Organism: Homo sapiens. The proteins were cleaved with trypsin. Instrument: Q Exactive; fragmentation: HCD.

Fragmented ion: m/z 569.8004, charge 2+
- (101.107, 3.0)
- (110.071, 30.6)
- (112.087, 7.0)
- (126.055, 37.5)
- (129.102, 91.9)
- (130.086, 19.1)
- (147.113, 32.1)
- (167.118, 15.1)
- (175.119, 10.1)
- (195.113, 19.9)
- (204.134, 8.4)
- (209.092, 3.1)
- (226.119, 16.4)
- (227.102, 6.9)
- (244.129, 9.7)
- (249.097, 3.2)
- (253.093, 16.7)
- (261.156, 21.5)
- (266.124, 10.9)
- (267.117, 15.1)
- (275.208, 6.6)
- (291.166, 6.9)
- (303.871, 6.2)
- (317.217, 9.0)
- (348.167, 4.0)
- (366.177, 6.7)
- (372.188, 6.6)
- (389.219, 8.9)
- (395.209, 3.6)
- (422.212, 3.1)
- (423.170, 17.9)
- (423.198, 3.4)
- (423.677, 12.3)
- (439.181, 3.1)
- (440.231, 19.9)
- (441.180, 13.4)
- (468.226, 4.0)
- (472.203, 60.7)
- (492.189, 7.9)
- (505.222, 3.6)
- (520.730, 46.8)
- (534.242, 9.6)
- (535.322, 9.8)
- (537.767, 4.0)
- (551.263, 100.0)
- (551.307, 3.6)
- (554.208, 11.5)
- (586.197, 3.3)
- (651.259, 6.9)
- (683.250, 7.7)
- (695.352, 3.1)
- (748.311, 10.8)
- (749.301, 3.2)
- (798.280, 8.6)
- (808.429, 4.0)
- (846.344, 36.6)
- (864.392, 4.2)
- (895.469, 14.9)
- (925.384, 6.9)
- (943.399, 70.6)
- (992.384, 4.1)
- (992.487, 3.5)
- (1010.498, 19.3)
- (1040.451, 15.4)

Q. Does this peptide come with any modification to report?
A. Yes, report carbamidomethylation on C5.

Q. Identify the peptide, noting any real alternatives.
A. KDSLC[Carbamidomethyl]PYKK
Certainty: 0.99

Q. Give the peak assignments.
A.
a_1+	101.107
y_1-H2O+	129.102
y_1-NH3+	130.086
y_1+	147.113
b_2-H2O+	226.119
b_2-NH3+	227.102
b_2+	244.129
y_2+	275.208
y_4+	535.322
y_5+	695.352
b_7+	864.392
y_7+	895.469
b_8+	992.487
y_8+	1010.498